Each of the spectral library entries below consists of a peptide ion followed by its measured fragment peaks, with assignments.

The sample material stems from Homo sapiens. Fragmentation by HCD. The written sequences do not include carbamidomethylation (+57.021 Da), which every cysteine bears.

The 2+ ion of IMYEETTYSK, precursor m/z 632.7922
104.054 : 98 <imm(M)> / 124.112 : 122 / 129.103 : 63 <y1-H2O> / 136.076 : 371 <imm(Y)> / 147.113 : 46 <y1> /
169.134 : 1000 / 172.116 : 40 / 174.088 : 58 / 202.083 : 92 / 217.137 : 975 <a2> /
234.145 : 135 <y2> / 245.132 : 245 <b2> / 265.118 : 129 <int TY> / 267.116 : 122 / 283.140 : 83 /
293.113 : 122 <int YE> / 301.151 : 136 / 397.210 : 183 <y3> / 422.155 : 52 <int YEE> / 425.166 : 51 /
452.252 : 38 / 498.256 : 129 <y4> / 523.204 : 42 <int YEET> / 581.294 : 36 <y5-H2O> / 599.303 : 129 <y5> /
606.242 : 66 / 624.249 : 37 / 668.324 : 48 / 710.330 : 45 <y6-H2O> / 728.346 : 251 <y6> /
739.361 : 78 / 839.377 : 69 <y7-H2O> / 857.390 : 257 <y7> / 868.407 : 146 / 967.474 : 266 /
1002.435 : 40 <y8-H2O> / 1020.453 : 683 <y8> / 1066.534 : 48 / 1151.492 : 177 <y9> / 1153.483 : 56
P(correct): 99%

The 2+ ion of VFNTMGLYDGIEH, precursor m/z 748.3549
110.073 : 136 <imm(H)> / 120.082 : 635 <imm(F)> / 136.077 : 73 <imm(Y)> / 156.078 : 502 <y1> / 188.105 : 130 <int NT-CO> /
198.089 : 124 <int NT-H2O> / 216.100 : 254 <int NT> / 219.151 : 942 <a2> / 247.146 : 529 <b2> / 249.101 : 129 /
262.121 : 231 <int FN> / 267.111 : 297 <y2-H2O> / 285.122 : 390 <y2> / 345.159 : 130 <int FNT-H2O> / 361.190 : 198 <b3> /
363.169 : 130 <int FNT> / 399.208 : 75 / 417.217 : 76 / 444.228 : 172 <b4-H2O> / 449.205 : 68 <int GLYD> /
455.229 : 553 <y4> / 462.239 : 180 <b4> / 500.261 : 88 / 517.282 : 85 / 570.256 : 324 <y5> /
616.279 : 80 <y11-H2O²⁺> / 716.807 : 65 / 717.308 : 88 / 733.321 : 510 <y6> / 846.405 : 158 <y7> /
885.427 : 64 / 903.428 : 1000 <y8> / 949.489 : 71 / 1034.470 : 446 <y9> / 1094.548 : 66 /
1096.562 : 99 / 1135.515 : 207 <y10> / 1231.553 : 76 <y11-H2O> / 1232.543 : 106 <y11-NH3> / 1249.563 : 246 <y11>
P(correct): 99%

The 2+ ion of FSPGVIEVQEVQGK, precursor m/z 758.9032
101.071 : 140 <imm(Q)> / 115.087 : 150 / 120.081 : 344 <imm(F)> / 127.087 : 139 <int PG-CO> / 129.103 : 199 <y1-H2O> /
155.082 : 1000 <int PG> / 200.139 : 121 <int VQ-CO> / 204.135 : 247 <y2> / 207.114 : 200 <a2> / 226.119 : 268 /
226.155 : 244 / 228.135 : 129 <int VQ> / 254.150 : 881 <int PGV> / 297.156 : 228 / 314.182 : 131 <y3-H2O> /
315.166 : 132 <y3-NH3> / 332.194 : 282 <y3> / 339.166 : 123 / 339.239 : 229 / 367.234 : 181 <int PGVI> /
375.246 : 245 / 431.263 : 173 <y4> / 435.750 : 205 / 446.285 : 162 / 484.275 : 804 /
496.279 : 190 <int PGVIE> / 560.306 : 194 <y5> / 595.344 : 155 <int PGVIEV> / 641.854 : 918 <y12²⁺> / 645.379 : 147 /
671.336 : 151 <y6-NH3> / 688.364 : 284 <y6> / 696.344 : 145 / 787.429 : 445 <y7> / 870.489 : 429 /
916.476 : 793 <y8> / 967.543 : 642 / 1029.559 : 811 <y9> / 1185.641 : 269 <y11> / 1282.696 : 179 <y12>
P(correct): 99%

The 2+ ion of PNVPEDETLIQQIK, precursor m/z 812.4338
110.071 : 37 / 129.102 : 35 <y1-H2O> / 147.113 : 34 <y1> / 175.119 : 31 / 184.108 : 92 <a2> /
212.103 : 1000 <b2> / 227.103 : 46 <int PE> / 257.125 : 34 <int QQ> / 266.150 : 49 / 283.177 : 36 <a3> /
311.171 : 217 <b3> / 342.131 : 40 <int PED> / 370.210 : 49 <int IQQ> / 370.245 : 29 <y3-H2O> / 388.256 : 51 <y3> /
471.173 : 50 <int PEDE> / 498.303 : 46 <y4-H2O> / 499.288 : 42 <y4-NH3> / 516.312 : 75 <y4> / 554.211 : 35 /
572.220 : 28 <int PEDET> / 629.400 : 61 <y5> / 657.306 : 39 / 667.295 : 47 / 685.302 : 86 <int PEDETL> /
702.732 : 26 / 748.354 : 76 / 798.390 : 30 / 799.393 : 34 / 843.534 : 40 <y7> /
1087.595 : 60 <y9> / 1108.517 : 36 / 1109.520 : 55 / 1208.577 : 37 / 1216.653 : 47 <y10> /
1313.693 : 289 <y11> / 1337.634 : 31 / 1355.835 : 24 / 1409.683 : 34 / 1495.108 : 26
P(correct): 99%

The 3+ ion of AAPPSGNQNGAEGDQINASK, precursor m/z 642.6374
101.072 : 133 <imm(Q)> / 102.056 : 300 <imm(E)> / 115.087 : 151 <a2> / 129.103 : 455 <y1-H2O> / 136.076 : 80 /
143.082 : 113 <b2> / 147.112 : 91 <y1> / 234.144 : 323 <y2> / 305.181 : 88 <y3> / 339.645 : 91 /
348.160 : 94 / 359.644 : 149 / 368.155 : 158 / 376.670 : 818 / 402.200 : 83 <y4-NH3> /
403.677 : 94 / 414.197 : 82 <int GDQI> / 419.224 : 455 <y4> / 453.210 : 158 <int PPSGN> / 470.233 : 107 /
532.309 : 299 <y5> / 534.768 : 79 / 581.268 : 148 <int PPSGNQ> / 623.851 : 99 / 660.367 : 151 <y6> /
723.952 : 79 / 735.300 : 162 / 752.327 : 261 / 775.390 : 91 <y7> / 806.351 : 250 /
807.340 : 149 / 823.360 : 93 / 832.415 : 1000 <y8> / 892.403 : 85 <y18²⁺> / 893.414 : 107 /
943.451 : 143 <y9-H2O> / 944.450 : 148 <y9-H2O M+1> / 961.462 : 770 <y9> / 1032.490 : 100 <y10> / 1477.581 : 80
P(correct): 99%